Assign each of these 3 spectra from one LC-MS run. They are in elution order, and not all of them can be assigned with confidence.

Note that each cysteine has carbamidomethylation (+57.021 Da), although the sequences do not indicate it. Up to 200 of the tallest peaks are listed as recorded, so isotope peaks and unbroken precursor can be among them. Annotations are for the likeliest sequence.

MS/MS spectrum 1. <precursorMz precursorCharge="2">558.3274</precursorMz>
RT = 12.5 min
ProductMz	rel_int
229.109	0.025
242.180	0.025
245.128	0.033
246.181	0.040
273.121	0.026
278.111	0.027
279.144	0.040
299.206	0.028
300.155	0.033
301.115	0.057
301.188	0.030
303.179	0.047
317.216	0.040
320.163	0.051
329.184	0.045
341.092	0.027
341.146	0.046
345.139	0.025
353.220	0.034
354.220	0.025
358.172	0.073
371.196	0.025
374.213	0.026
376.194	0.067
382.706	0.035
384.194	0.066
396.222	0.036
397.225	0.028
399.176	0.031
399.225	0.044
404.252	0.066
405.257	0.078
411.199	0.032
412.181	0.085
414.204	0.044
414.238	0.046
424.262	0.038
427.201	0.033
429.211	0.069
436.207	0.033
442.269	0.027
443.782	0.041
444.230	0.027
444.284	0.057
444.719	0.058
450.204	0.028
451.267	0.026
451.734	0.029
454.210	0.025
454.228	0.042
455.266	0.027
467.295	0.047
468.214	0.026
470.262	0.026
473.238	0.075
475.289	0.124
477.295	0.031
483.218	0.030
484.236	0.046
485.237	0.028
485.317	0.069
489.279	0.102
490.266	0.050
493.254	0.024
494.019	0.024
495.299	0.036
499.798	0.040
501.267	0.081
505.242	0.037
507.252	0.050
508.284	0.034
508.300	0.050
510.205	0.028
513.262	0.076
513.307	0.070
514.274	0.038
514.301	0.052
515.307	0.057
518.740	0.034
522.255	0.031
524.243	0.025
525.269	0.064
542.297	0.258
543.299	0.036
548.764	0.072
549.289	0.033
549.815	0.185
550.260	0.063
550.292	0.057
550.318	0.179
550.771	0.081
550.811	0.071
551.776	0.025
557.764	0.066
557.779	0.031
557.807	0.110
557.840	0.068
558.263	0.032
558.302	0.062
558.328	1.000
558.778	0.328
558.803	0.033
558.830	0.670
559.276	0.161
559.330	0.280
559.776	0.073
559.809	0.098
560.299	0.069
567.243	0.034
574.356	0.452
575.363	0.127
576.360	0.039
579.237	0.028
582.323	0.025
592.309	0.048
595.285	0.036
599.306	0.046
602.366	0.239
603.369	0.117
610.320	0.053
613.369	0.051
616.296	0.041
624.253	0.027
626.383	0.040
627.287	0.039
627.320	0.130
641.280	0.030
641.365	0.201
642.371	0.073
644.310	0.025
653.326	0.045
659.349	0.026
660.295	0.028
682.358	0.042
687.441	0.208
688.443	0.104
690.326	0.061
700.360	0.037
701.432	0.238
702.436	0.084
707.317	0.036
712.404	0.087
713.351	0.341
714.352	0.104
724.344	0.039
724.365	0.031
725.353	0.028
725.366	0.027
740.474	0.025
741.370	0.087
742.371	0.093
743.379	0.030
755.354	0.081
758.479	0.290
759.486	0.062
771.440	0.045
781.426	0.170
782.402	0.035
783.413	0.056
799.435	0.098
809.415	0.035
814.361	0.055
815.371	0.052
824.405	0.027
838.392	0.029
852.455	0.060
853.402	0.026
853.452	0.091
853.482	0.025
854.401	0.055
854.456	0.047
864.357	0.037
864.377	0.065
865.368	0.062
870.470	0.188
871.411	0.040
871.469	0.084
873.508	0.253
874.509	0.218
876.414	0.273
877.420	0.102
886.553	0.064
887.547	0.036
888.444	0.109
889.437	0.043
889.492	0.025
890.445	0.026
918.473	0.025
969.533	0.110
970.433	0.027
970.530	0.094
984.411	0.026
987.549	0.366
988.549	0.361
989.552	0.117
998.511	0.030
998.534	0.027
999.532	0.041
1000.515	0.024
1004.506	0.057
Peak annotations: none
Best candidate: unknown

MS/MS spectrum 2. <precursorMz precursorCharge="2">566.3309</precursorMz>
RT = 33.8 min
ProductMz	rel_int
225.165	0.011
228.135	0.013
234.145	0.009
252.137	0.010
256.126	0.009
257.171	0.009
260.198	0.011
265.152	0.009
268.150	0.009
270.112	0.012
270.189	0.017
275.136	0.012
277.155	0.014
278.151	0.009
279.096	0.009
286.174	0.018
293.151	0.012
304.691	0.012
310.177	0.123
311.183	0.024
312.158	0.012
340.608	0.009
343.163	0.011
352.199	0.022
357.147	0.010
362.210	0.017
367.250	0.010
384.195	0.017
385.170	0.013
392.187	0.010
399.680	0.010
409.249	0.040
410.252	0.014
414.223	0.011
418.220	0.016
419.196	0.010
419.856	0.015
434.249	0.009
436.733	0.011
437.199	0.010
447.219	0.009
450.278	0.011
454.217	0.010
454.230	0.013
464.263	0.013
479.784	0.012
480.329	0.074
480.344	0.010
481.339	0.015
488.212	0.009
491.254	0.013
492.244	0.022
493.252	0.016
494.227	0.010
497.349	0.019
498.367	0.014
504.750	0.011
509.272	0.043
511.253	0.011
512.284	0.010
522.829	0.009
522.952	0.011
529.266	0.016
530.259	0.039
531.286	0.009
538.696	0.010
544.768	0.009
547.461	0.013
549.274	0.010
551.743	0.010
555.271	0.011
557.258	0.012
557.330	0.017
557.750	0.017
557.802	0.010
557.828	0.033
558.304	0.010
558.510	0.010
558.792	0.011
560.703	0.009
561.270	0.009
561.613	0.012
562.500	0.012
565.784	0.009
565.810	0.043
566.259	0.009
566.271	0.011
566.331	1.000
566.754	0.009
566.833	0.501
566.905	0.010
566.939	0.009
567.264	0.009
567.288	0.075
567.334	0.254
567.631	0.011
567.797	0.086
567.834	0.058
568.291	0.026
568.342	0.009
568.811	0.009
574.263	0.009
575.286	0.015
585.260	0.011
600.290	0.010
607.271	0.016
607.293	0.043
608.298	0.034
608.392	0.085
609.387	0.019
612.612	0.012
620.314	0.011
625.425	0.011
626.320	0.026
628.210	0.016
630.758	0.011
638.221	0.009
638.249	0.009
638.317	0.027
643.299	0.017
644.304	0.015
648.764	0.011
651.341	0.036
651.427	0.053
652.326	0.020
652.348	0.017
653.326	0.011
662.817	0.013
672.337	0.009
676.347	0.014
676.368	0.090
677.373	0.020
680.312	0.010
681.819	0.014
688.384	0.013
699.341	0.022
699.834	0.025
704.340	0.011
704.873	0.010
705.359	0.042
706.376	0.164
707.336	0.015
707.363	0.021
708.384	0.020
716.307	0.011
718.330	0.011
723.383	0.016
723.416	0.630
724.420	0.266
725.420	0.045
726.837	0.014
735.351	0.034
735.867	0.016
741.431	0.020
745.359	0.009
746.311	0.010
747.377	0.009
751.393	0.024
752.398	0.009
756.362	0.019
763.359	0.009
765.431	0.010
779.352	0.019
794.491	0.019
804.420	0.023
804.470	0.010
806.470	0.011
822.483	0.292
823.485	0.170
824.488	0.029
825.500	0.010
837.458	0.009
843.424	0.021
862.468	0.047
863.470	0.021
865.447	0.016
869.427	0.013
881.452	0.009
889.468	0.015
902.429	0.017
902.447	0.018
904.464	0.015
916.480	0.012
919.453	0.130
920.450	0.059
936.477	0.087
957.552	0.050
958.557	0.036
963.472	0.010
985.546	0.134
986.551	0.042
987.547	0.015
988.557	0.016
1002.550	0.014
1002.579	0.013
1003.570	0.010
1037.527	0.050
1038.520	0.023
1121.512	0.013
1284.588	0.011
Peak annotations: none
Best candidate: unidentified

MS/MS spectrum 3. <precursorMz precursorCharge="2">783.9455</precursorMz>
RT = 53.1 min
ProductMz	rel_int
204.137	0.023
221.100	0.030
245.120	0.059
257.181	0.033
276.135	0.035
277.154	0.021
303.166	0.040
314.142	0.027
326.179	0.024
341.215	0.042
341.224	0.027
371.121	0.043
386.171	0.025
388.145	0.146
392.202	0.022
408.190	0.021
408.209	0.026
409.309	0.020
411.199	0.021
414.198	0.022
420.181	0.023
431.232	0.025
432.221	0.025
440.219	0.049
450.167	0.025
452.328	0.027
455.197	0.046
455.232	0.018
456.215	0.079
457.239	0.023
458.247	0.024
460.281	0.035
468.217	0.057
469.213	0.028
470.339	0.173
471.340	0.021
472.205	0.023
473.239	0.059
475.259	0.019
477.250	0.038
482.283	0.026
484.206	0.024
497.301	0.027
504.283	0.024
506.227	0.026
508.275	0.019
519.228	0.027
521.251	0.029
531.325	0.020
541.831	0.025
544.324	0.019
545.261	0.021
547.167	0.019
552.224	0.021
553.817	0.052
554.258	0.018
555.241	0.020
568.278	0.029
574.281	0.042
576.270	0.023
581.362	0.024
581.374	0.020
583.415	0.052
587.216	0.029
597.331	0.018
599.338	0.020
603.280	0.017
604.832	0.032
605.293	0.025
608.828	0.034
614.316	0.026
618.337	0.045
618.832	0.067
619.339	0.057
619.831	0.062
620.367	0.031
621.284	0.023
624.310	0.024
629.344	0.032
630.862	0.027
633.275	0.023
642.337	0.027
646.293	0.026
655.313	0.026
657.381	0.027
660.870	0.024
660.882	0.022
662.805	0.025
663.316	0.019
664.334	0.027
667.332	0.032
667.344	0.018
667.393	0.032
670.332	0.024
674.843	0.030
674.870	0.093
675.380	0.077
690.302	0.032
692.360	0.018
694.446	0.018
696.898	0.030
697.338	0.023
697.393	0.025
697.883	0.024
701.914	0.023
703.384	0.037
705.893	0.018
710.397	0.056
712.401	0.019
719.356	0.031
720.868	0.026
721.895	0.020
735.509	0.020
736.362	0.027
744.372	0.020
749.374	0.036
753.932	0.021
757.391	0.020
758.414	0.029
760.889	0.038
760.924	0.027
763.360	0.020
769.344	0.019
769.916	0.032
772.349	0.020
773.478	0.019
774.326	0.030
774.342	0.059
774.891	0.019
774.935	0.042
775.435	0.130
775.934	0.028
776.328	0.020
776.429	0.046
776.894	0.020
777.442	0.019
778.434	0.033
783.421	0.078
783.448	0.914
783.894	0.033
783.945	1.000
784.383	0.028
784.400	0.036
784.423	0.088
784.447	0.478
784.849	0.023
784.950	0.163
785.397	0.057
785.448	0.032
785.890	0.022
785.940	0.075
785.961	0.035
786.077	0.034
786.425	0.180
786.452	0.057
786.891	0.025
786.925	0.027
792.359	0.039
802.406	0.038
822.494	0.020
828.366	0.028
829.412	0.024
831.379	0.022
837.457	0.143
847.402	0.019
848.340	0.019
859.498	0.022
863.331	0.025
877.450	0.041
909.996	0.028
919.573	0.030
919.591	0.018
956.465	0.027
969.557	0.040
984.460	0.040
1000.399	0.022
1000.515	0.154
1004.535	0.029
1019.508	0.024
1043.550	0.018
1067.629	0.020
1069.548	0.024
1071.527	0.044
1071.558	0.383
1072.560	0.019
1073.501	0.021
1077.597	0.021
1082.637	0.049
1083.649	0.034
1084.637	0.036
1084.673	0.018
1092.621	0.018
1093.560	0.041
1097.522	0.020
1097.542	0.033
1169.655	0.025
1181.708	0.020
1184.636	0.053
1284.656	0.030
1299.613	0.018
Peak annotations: 386.171 [b4], 452.328 [y4-H2O], 460.281 [y8²⁺], 468.217 [b5-NH3], 470.339 [y4], 471.340 [y4 isotope], 541.831 [y9²⁺], 583.415 [y5], 696.898 [y12-H2O²⁺], 705.893 [y12²⁺], 774.935 [precursor-H2O²⁺], 775.435 [precursor-NH3²⁺], 775.934 [precursor-NH3²⁺ isotope], 776.429 [precursor-NH3²⁺ 2nd isotope], 847.402 [b8], 919.573 [y8], 956.465 [a9], 984.460 [b9], 1069.548 [a10], 1082.637 [y9], 1083.649 [y9 isotope], 1097.542 [b10], 1181.708 [y10]
Best candidate: GVDNVYAQHIPLIK
Certainty: 25%

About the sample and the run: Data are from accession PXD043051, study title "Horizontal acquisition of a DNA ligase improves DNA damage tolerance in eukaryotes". Species: Adineta vaga. Experimental condition: material: whole animal soluble protein extract. Proteins were proteolysed with trypsin. These spectra were measured on timsTOF Pro.